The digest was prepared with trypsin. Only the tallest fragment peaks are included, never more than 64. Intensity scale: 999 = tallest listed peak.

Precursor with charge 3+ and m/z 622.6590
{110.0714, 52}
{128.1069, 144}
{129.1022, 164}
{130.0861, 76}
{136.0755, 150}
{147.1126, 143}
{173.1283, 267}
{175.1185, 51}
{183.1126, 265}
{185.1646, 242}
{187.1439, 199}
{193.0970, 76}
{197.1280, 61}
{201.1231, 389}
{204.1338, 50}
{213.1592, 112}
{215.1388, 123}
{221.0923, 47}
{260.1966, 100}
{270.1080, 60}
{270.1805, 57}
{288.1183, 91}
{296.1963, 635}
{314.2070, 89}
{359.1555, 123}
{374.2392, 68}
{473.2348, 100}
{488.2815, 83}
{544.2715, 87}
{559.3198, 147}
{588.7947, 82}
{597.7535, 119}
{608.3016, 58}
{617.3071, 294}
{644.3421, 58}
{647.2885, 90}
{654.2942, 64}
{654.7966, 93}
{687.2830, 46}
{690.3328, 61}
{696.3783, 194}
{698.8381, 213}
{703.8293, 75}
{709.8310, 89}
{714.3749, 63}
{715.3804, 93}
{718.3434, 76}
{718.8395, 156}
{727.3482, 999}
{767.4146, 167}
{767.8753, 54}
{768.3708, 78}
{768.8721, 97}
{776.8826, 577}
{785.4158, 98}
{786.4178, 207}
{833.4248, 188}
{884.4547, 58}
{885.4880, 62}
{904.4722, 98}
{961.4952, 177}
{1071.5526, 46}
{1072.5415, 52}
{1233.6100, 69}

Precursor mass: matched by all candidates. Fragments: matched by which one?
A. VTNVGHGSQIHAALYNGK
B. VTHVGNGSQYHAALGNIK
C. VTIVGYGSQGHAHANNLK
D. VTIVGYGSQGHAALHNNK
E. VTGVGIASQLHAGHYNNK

Best fit: C
b and y ions matched in the spectrum: 4 for A, 6 for B, 18 for C, 14 for D and 3 for E.

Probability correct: 0.99
Annotation: 727.3482: y14++ | 296.1963: b3-H2O | 776.8826: y15++ | 201.1231: b2 | 617.3071: y12++ | 173.1283: a2 | 183.1126: b2-H2O | 185.1646: int. IV-CO | 698.8381: y13++ | 187.1439: int. TI-CO | 696.3783: y6 | 833.4248: y16++ | 961.4952: y9 | 767.4146: y7 | 129.1022: y1-H2O | 718.8395: y14-NH3++ | 136.0755: Y immonium | 559.3198: y5 | 147.1126: y1 | 215.1388: int. TI | 213.1592: int. IV | 260.1966: y2 | 904.4722: y8 | 768.8721: y15-NH3++ M+1 | 314.2070: b3 | 488.2815: y4 | 588.7947: y11++ | 768.3708: y15-NH3++ | 130.0861: y1-NH3 | 193.0970: int. GY-CO | 718.3434: y14-H2O++ | 1233.6100: y12 | 374.2392: y3 | 197.1280: int. TI-H2O | 608.3016: y12-H2O++ | 270.1805: int. IVG | 767.8753: y15-H2O++ | 110.0714: H immonium | 221.0923: int. GY